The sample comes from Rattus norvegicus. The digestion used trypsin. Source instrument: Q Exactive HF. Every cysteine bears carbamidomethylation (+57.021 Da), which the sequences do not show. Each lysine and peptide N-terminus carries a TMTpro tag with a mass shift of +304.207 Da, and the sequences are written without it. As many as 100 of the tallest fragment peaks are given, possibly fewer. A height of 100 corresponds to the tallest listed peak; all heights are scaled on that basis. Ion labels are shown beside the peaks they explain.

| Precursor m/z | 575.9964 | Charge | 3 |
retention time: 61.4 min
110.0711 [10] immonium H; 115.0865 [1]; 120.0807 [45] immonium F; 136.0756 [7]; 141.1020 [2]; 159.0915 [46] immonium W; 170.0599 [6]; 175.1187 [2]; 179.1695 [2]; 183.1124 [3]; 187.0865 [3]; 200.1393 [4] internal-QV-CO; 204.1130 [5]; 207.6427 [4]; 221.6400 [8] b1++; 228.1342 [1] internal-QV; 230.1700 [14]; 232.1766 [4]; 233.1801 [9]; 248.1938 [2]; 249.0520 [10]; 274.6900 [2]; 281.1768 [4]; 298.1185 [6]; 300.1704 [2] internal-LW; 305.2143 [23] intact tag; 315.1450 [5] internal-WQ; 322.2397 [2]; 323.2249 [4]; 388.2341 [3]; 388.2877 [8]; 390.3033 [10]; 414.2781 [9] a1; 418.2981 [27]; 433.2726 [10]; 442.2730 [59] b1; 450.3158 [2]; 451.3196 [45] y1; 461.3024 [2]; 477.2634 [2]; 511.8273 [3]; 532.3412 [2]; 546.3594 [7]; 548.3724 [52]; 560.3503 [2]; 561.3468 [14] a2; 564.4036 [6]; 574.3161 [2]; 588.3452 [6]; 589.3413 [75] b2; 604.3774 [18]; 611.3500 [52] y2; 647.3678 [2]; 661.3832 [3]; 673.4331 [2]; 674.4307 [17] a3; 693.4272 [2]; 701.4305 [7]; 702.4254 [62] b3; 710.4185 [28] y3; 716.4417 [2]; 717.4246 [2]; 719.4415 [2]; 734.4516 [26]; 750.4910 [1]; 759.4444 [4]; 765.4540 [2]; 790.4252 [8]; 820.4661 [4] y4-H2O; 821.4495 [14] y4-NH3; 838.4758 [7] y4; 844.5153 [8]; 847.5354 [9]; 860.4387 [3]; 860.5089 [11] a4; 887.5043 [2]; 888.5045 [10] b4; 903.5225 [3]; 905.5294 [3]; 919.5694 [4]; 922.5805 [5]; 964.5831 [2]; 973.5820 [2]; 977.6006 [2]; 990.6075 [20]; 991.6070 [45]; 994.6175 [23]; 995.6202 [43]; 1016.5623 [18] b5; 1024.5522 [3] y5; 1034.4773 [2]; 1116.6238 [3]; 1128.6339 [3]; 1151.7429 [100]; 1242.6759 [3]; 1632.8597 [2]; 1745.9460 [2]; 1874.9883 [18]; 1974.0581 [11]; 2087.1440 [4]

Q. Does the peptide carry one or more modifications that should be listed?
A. No.

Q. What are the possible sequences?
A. HFLWQVCK
How sure: confident, 99%